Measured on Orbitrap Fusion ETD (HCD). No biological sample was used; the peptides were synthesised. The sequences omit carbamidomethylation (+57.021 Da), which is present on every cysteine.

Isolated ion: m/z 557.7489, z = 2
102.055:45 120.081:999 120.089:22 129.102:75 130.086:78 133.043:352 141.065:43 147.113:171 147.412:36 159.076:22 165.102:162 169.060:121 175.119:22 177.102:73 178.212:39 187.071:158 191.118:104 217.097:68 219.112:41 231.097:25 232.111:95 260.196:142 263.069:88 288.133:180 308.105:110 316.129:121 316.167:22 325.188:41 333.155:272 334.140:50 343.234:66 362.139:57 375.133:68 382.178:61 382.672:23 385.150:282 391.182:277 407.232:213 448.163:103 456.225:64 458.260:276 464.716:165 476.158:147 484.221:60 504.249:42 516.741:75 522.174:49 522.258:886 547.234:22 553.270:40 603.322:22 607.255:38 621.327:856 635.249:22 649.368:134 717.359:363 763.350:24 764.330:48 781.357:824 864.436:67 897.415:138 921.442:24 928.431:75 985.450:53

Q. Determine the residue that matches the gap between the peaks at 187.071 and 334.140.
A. The gap amounts to 147.069; the matching residue is phenylalanine (F) at residue mass 147.068.

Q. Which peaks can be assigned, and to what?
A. 147.113: y1 +K, 260.196: y2 +L, 407.232: y3 +M(+15.99), 522.258: y4 +D, 621.327: y5 +V, 781.357: y6 +C, 391.182: y6^2, 928.431: y7 +F, 464.716: y7^2, 985.450: y8 +G, 187.071: b2 +EG, 334.140: b3 +F, 129.102: y1-18, 130.086: y1-17, 343.234: y3-64, 458.260: y4-64, 504.249: y4-18, 603.322: y5-18, 717.359: y6-64, 763.350: y6-18, 764.330: y6-17, 382.178: y6-18^2, 382.672: y6-17^2, 864.436: y7-64, 921.442: y8-64, 484.221: y8-18^2, 169.060: b2-18, 316.129: b3-18, 476.158: b4-18, 102.055: a1, 159.076: a2, 263.069: internal DM(+15.99), 308.105: internal FC, 362.139: internal VDM(+15.99), 375.133: internal CVD, 522.174: internal CVDM(+15.99), 120.081: F immonium, 133.043: C(cam) immonium

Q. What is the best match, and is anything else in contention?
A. EGFCVDM(+15.99)LK [0.99]